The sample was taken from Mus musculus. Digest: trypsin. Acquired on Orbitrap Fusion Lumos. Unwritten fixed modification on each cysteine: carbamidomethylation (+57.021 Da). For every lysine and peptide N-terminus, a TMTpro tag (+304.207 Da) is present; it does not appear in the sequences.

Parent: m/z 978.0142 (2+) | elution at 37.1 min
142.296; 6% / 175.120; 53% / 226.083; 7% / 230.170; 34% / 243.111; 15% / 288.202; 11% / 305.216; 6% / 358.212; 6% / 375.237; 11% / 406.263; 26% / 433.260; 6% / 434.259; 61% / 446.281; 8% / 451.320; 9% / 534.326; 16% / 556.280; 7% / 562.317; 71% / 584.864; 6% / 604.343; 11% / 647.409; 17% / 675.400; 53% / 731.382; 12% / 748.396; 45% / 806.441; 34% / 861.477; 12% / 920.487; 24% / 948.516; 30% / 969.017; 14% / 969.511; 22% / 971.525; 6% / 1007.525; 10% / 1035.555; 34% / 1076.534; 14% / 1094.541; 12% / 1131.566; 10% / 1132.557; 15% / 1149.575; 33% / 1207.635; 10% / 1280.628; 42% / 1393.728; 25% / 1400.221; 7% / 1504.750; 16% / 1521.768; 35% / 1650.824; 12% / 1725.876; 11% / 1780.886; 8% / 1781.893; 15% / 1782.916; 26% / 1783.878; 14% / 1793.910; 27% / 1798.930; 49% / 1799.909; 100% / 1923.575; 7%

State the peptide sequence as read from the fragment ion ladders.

The 2+ precursor ion, m/z 978.0142, has neutral mass 1954.014 Da.

y ions in order from the C-terminus, measured from water plus a proton (19.018):
y1 175.120: +156.102 = R
y2 288.202: +113.082 = L/I
y3 375.237: +87.035 = S
y4 446.281: +71.044 = A
y6 604.343: +158.062 = a gap that fits A + S, or G + T (order open)
y8 748.396: +144.053 = a gap that fits G + S (order open)
y9 861.477: +113.081 = L/I
y10 948.516: +87.039 = S
y11 1035.555: +87.039 = S
y13 1280.628: +245.073 = a gap that fits M + N (order open)
y14 1393.728: +113.100 = L/I
y15 1521.768: +128.040 = Q
From: last y ion; to: whole peptide (MH+); difference: 433.25 = E with the terminal +304.21

b ladder from the N-terminus, baseline proton = 1.007:
b1 434.259: +433.252 = E with the terminal +304.21
b2 562.317: +128.058 = Q
b3 675.400: +113.083 = L/I
b4 806.441: +131.041 = M
b5 920.487: +114.046 = N
b6 1007.525: +87.038 = S
b7 1094.541: +87.016 = S
b8 1207.635: +113.094 = L/I

That gives EQLMNSSL<gap 144.053><gap 158.062>ASLR; these steps do not settle the rest. I and L are not distinguished.

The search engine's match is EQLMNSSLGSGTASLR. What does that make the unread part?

GS weighs 144.053, for the gap of 144.053.
GT weighs 158.069, for the gap of 158.062.
Calculated mass 1954.011 Da; observed 1954.014 Da.

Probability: 0.99
Ions assigned: y1 175.120, y2 288.202, whole tag 305.216, y3-NH3 358.212, y3 375.237, a1 406.263, b1 434.259, y4 446.281, a2 534.326, b2 562.317, y6 604.343, a3 647.409, b3 675.400, y8-NH3 731.382, y8 748.396, b4 806.441, y9 861.477, b5 920.487, y10 948.516, parent-H2O++ 969.017, parent-NH3++ 969.511, b6 1007.525, y11 1035.555, b7-H2O 1076.534, b7 1094.541, y12-H2O 1131.566, y12-NH3 1132.557, y12 1149.575, b8 1207.635, y13 1280.628, y14 1393.728, y15-NH3 1504.750, y15 1521.768, b14-NH3 1650.824, b15 1780.886, b15 isotope 1781.893